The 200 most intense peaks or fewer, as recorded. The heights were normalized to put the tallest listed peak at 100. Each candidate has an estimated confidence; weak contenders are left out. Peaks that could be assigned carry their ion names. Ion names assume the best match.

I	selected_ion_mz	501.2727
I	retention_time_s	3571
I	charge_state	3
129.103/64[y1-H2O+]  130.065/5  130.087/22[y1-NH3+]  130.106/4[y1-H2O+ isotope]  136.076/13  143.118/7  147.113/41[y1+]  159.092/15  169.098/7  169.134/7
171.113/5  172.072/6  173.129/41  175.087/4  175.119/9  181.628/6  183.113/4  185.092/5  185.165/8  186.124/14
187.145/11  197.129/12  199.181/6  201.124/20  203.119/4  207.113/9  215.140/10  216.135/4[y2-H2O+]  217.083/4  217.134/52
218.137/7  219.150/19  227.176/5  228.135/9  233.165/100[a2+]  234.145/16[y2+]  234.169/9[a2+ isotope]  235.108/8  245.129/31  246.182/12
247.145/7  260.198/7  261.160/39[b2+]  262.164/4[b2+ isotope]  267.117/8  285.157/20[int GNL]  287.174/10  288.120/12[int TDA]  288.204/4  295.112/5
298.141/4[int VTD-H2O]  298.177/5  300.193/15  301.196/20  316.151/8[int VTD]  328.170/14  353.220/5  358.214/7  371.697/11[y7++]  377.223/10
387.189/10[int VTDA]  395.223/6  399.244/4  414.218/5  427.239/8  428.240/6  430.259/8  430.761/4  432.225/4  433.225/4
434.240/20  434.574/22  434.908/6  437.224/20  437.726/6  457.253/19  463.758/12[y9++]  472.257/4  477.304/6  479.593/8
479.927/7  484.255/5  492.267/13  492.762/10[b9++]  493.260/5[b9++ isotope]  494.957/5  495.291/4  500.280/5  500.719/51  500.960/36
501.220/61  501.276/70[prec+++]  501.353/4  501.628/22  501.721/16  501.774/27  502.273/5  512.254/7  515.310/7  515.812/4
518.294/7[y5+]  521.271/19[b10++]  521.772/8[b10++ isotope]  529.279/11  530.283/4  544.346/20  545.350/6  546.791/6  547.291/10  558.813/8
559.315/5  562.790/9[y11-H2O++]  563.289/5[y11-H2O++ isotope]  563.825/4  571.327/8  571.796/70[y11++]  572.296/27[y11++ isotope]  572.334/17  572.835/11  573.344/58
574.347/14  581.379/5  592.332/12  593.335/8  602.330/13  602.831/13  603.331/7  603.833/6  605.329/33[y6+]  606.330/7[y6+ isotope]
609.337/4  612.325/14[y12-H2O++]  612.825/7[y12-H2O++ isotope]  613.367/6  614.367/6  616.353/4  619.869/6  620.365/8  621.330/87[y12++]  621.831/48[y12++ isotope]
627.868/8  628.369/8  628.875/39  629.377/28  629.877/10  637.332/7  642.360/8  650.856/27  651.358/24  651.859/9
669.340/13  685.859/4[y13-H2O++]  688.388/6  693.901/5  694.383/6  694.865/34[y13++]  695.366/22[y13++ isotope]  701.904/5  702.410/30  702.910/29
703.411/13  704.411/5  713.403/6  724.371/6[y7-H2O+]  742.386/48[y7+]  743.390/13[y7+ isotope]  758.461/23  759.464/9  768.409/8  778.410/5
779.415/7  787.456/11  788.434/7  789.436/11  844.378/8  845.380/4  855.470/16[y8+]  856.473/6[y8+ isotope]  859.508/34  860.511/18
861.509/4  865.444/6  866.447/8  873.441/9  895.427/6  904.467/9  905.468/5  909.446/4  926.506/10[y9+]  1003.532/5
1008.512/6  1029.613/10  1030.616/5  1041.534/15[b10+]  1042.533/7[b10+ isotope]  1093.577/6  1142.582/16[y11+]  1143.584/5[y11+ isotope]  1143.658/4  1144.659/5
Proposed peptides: {"LFVTDALHSGNLSK": "99%"}
Formula: C67H108N18O21 | Calculated monoisotopic mass: 1500.7936 Da | Precursor error: +1.7 ppm | Bonds covered: 11 of 13 | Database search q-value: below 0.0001 | Precursor neutral mass: 1500.796 Da | Order taken from the database: T4-D5, N11-L12

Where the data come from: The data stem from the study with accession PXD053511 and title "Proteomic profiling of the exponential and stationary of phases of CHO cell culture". Organism(s): Cricetulus griseus. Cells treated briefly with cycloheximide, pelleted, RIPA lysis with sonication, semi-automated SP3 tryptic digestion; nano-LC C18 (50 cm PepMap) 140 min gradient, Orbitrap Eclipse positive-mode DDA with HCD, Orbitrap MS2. Recorded for this sample: strain: CHO-K1GS (non-antibody producing); material: cell pellet; medium: CD FortiCHO with 4 mM L-glutamine; treatment: cycloheximide before harvest; dose: 100 µg/ml for 5 min; time: 96 h (exponential phase). The proteins were cleaved with trypsin. Acquisition details: instrument Orbitrap Eclipse, fragmentation HCD.